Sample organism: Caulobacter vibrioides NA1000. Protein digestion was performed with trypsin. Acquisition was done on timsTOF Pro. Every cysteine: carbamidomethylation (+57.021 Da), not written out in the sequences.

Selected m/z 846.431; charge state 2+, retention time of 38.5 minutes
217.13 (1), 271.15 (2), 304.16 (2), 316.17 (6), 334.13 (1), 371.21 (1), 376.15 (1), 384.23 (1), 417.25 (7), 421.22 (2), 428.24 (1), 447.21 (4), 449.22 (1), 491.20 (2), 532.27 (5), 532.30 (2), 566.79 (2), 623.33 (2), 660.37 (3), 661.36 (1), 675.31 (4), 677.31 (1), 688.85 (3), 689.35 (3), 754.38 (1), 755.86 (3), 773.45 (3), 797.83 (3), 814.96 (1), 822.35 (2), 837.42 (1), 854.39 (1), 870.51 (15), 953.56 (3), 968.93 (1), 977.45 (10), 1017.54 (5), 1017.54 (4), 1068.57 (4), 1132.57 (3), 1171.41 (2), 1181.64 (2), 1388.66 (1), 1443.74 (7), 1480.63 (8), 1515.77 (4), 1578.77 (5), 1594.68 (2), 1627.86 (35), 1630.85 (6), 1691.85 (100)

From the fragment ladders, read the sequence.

With m/z 846.431 and charge 2+, the precursor has a neutral mass of 1690.847 Da.

The y ions, taken from the C-terminus, build up from water plus a proton (19.018):
y2 304.16: +285.14 = a gap, perhaps E + R, or V + W
y3 417.25: +113.09 = L/I
y4 532.27: +115.02 = D
y5 660.37: +128.10 = K
y6 773.45: +113.08 = L/I
y7 870.51: +97.06 = P
y8 1017.54: +147.03 = M(+15.99)
y9 1132.57: +115.03 = D
y 1578.77: +446.20 = an unread stretch
From the final y ion to the full peptide (MH+): 113.08 = L/I

b ladder, starting at 1.007 for a proton, read from the N-terminus:
b 316.17: +315.16 = an unread stretch
b 447.21: +131.04 = M
b 675.31: +228.10 = a gap, perhaps D + L/I, or E + V, or M + P, or N + N
b 822.35: +147.04 = M(+15.99)

The complement of y 1578.77 lies 202.08 from b 316.17: a gap, perhaps A + M, or D + S, or T + T
The complement of y 1132.57 lies 113.08 from b 447.21: L/I

Partial sequence: L{202.08}MLDM(ox)PLKDL{285.14}. Any L could be I.

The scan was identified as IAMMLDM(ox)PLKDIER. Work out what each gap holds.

The gap of 202.08 is AM, calculated 202.078.
The gap of 285.14 is ER, calculated 285.144.
The whole peptide comes to 1690.846 Da, against 1690.847 measured.

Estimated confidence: 99%
Interpreted peaks: {"y2": 304.16, "b3": 316.17, "int. AMM": 334.13, "int. LDM(ox)": 376.15, "y3": 417.25, "b4": 447.21, "int. MMLD": 491.20, "y4": 532.27, "y9 2+": 566.79, "y10 2+": 623.33, "y5": 660.37, "b6": 675.31, "y11 2+": 688.85, "y11 2+ isotope": 689.35, "y12 2+": 754.38, "y6": 773.45, "b7": 822.35, "precursor-H2O 2+": 837.42, "y7": 870.51, "y8": 1017.54, "y9-CH4SO": 1068.57, "y9": 1132.57, "y12-CH4SO": 1443.74, "y13": 1578.77, "precursor": 1691.85}